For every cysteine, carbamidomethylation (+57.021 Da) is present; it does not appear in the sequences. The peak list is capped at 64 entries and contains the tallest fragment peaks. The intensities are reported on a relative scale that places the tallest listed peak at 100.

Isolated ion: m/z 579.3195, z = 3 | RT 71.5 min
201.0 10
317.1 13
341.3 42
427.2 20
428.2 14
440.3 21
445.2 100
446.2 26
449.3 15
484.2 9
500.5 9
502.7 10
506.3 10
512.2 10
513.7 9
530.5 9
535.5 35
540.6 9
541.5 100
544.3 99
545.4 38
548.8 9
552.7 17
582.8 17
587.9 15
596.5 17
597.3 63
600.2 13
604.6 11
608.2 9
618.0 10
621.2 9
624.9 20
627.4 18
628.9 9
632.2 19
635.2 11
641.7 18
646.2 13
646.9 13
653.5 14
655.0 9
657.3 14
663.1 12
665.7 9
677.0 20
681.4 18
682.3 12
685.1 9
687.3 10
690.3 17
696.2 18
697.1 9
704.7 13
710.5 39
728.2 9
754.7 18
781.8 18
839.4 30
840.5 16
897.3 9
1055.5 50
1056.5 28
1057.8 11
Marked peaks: 317.1 y3 +AAR; 445.2 y4 +Q; 544.3 y5 +V; 681.4 y6 +H; 341.3 y6++; 449.3 y8++ +TD; 513.7 y9++ +E; 754.7 y13++; 484.2 b4; 597.3 b5 +I; 839.4 b7 +IE; 1055.5 b9 +TD; 646.2 b11++ +HV; 710.5 b12++ +Q; 427.2 y4-H2O; 587.9 b10-H2O++; 201.0 a2; 446.2 y4 M+1; 545.4 y5 M+1; 840.5 b7 M+1; 1056.5 b9 M+1
Proposed sequence: DLVRIIETDHVQAAR (99%)
Formula: C74H126N24O24
Theoretical neutral mass: 1734.9377 Da
Precursor mass error: -0.6 ppm
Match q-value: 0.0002
Organism: Schizosaccharomyces pombe
Stretches of unproven order: D1-L2, V3-R4, T8-D9, A13-R15

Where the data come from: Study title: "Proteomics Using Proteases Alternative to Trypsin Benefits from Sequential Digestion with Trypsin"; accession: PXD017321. Sample organism: Schizosaccharomyces pombe OY26. Fragmentation was carried out by CID, with LTQ Orbitrap Elite as the instrument. Fragment tolerance: 0.5 m/z.